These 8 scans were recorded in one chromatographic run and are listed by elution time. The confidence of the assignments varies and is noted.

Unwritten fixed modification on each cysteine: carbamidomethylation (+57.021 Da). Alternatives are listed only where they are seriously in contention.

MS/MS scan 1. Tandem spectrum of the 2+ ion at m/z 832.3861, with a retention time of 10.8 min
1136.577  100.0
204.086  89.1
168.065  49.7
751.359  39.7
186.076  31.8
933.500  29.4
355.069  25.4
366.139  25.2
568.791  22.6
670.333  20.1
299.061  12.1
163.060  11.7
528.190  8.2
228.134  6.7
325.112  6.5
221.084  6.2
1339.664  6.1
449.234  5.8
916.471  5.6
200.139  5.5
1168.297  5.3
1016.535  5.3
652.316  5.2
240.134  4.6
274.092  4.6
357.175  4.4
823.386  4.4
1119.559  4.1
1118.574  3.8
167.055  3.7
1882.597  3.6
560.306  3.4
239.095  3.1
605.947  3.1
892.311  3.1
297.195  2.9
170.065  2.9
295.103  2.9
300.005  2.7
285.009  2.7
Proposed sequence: NLEKN[+730.2644]STK
Confidence: high, 90%
Precursor mass error: +0.3 ppm | Residues whose order the peaks leave open: N1-L2, N5-K8
Matched peaks: 449.234 y4, 228.134 b2, 357.175 b3, 560.306 y5-NH3, 200.139 a2, 168.065 ox HexNAc-2H2O, 186.076 ox HexNAc-H2O, 204.086 ox HexNAc, 366.139 ox HexHexNAc, 528.190 ox Hex2HexNAc, 568.791 Y1++, 670.333 Y2++, 751.359 Y3++, 933.500 Y0, 1136.577 Y1, 1339.664 Y2

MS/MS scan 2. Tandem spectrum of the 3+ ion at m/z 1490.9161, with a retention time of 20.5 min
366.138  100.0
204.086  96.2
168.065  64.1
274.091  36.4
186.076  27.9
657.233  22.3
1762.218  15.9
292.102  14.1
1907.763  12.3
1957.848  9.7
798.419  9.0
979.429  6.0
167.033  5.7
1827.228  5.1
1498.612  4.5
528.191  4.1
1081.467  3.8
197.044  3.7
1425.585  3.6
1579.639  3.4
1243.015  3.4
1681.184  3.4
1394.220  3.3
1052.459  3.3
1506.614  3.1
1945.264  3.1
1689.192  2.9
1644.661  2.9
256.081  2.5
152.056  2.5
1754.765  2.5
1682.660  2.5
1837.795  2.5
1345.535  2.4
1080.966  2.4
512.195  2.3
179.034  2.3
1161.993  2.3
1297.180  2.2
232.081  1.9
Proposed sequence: unknown

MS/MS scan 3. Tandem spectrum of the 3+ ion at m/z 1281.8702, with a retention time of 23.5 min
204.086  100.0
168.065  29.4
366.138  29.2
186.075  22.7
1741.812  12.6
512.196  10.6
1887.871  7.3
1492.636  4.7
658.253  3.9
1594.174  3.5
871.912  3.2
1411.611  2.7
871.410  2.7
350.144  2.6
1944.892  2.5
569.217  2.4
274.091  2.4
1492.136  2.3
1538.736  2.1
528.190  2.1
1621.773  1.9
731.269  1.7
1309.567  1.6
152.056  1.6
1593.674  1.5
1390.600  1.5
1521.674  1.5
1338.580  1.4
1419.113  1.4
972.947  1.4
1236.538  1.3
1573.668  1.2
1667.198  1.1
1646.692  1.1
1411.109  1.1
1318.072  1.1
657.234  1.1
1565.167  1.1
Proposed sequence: none found

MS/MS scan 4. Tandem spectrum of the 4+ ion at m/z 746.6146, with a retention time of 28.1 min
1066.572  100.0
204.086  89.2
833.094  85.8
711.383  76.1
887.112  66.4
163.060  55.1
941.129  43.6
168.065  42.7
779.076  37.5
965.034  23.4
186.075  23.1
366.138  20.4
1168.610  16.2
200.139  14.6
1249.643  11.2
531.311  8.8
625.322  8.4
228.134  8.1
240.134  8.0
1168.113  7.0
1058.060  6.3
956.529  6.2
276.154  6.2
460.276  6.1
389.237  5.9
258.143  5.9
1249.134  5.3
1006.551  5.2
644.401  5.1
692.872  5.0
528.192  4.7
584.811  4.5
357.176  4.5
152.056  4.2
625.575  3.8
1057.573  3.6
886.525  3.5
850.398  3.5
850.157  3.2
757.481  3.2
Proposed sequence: NLEKN[+1054.3700]STKQEILAALEK
Confidence: high, 90%
Precursor mass error: +0.5 ppm | Residues whose order the peaks leave open: N1-L2, K4-Q9, E16-K17
Matched peaks: 276.154 y2, 389.237 y3, 460.276 y4, 531.311 y5, 644.401 y6, 757.481 y7, 886.525 y8, 228.134 b2, 357.176 b3, 258.143 y2-H2O, 200.139 a2, 168.065 ox HexNAc-2H2O, 186.075 ox HexNAc-H2O, 204.086 ox HexNAc, 366.138 ox HexHexNAc, 528.192 ox Hex2HexNAc, 711.383 Y1+++, 779.076 Y2+++, 833.094 Y3+++, 887.112 Y4+++, 941.129 Y5+++, 965.034 Y0++, 1066.572 Y1++, 1168.113 Y2++, 1249.134 Y3++, 1168.610 Y2++ 13C, 1249.643 Y3++ 13C

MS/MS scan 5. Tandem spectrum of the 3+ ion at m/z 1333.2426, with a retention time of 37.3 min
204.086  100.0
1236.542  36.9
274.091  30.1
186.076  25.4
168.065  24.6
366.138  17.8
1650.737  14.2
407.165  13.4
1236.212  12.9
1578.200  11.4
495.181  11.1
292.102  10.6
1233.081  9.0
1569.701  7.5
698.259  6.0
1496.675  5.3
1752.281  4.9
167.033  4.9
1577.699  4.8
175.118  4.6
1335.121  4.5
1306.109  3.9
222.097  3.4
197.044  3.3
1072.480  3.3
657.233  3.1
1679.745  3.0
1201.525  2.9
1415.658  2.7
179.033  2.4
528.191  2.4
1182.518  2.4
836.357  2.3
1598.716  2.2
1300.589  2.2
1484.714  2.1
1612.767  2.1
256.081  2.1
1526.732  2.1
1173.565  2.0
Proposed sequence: TN[+1735.6293]STFVQALVEHVKEECDR
Confidence: high, 90%
Precursor mass error: +0.5 ppm | Residues whose order the peaks leave open: T1-V6, A8-L9, H12-V13, K14-D18
Matched peaks: 175.118 y1, 836.357 y6, 1072.480 y8, 1201.525 y9, 1300.589 y10, 1484.714 y12, 1612.767 y13, 1173.565 b11-NH3, 168.065 ox HexNAc-2H2O, 186.076 ox HexNAc-H2O, 204.086 ox HexNAc, 274.091 ox NeuAc-H2O, 292.102 ox NeuAc, 366.138 ox HexHexNAc, 528.191 ox Hex2HexNAc, 657.233 ox HexHexNAcNeuAc, 1233.081 Y1++, 1306.109 Y1+Fuc++, 1415.658 Y3++, 1496.675 Y4++, 1577.699 Y5++, 1578.200 Y5++ 13C

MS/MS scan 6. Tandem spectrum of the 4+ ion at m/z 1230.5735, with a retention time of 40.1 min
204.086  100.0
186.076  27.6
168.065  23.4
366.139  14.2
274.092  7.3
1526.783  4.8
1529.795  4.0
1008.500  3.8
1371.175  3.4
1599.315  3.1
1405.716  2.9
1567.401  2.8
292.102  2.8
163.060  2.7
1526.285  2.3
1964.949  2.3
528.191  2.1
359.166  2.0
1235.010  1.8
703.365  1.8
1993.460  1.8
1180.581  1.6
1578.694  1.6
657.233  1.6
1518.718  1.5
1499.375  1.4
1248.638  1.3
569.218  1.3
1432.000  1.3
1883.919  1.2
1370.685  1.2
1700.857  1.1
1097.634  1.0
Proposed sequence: unidentified

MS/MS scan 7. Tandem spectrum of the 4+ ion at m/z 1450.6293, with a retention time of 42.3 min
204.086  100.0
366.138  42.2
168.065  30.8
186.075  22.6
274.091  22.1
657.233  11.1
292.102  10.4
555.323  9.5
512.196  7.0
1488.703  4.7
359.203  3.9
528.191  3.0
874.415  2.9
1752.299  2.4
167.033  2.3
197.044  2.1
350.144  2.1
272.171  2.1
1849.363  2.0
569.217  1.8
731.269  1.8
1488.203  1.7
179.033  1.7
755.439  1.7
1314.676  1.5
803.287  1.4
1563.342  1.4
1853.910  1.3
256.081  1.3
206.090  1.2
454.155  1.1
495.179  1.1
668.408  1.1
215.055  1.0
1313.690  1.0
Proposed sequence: unassigned

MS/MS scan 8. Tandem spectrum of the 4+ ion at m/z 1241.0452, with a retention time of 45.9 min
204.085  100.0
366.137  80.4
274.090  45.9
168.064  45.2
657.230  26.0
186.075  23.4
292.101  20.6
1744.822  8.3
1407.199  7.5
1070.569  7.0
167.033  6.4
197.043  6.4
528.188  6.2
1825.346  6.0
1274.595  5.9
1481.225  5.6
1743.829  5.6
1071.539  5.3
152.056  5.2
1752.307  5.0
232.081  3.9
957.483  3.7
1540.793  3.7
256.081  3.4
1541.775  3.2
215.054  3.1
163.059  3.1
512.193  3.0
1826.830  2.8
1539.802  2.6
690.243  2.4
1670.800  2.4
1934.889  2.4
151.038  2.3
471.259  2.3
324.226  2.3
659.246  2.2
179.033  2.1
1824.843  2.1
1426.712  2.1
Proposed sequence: none found

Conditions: Digestion of the proteins employed trypsin. Precursors were fragmented using HCD.